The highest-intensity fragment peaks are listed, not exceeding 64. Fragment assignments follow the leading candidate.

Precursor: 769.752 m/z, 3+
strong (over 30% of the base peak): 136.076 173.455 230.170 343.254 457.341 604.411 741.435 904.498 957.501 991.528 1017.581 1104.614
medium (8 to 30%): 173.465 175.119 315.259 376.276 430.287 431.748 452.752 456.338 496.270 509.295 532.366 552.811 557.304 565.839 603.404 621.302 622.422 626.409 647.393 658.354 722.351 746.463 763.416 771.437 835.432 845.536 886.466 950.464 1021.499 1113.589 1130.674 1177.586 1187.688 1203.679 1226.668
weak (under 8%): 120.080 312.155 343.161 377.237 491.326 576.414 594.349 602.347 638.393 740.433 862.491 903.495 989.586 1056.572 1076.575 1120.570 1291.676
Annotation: y1 = 175.119 | y5 = 621.302 | y6 = 722.351 | y7 = 835.432 | y8 = 950.464 | y9 = 1021.499 | y10 = 1120.570 | y11 = 1177.586 | b2 = 430.287 | b4 = 626.409 | b5 = 741.435 | b6 = 904.498 | b7 = 1017.581 | b8 = 1130.674 | b9 = 1187.688 | y5-64 = 557.304 | y6-64 = 658.354 | y7-64 = 771.437 | y8-64 = 886.466 | y9-64 = 957.501 | y10-64 = 1056.572 | y11-64 = 1113.589 | y12-64 = 1226.668 | a7 = 989.586 | PVD internal = 312.155 | GVAD internal = 343.161 | Imm-Y = 136.076 | intact tag = 230.170
Ranked matches:
* [TMT6plex]-VTPVDYLLGVADLTGELM[Oxidation]R | 99%
Mods: a TMT 6/10/11-plex tag on the N-terminus and oxidation on M18
Intensity explained: 57%
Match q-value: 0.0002
Species: Homo sapiens
Observed mass: 2306.234 Da
Probable co-eluting peptide: [TMT6plex]-LGFSEVELVQMVVDGVK[TMT6plex], 3+, precursor 769.77. Ions: y1 = 376.276 | y3 = 532.366 | y4 = 647.393 | y5 = 746.463 | b5 = 763.416 | b6 = 862.491 | b7 = 991.528 | b8 = 1104.614 | b9 = 1203.679

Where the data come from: The origin of the sample is Homo sapiens. Sample details: material: sperm from semen; clinical group: normal. The digesting enzyme was trypsin. Instrument: Orbitrap Fusion, HCD.